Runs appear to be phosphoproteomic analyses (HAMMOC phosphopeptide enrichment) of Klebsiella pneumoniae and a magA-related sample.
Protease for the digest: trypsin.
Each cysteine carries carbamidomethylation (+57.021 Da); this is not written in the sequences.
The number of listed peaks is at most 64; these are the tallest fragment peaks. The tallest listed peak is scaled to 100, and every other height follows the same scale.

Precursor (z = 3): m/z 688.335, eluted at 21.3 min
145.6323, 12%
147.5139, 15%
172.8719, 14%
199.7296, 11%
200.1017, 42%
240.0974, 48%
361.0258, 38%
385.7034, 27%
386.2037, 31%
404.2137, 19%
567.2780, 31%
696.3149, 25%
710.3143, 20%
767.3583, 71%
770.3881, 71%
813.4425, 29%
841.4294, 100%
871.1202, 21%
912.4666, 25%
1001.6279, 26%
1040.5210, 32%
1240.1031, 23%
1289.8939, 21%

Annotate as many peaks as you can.
404.2137 y3 +QEK, 567.2780 y4 +Y, 696.3149 y5 +E, 767.3583 y6 +A, 770.3881 b6, 385.7034 b6^2+, 841.4294 b7 +A, 912.4666 b8 +A, 1040.5210 b9 +Q, 386.2037 y3-H2O, 200.1017 internal-QA

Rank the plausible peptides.
1. RTQQQQAAQQQAEYQEK [99%]

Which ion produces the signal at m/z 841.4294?
m/z 841.4294 is identified as b7, representing the first 7 residues (RTQQQQA), charge 1+.

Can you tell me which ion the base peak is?
You are looking at b7 at m/z 841.4294, which corresponds to the first 7 residues (RTQQQQA), charge 1+.

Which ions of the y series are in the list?
y3, y4, y5 and y6.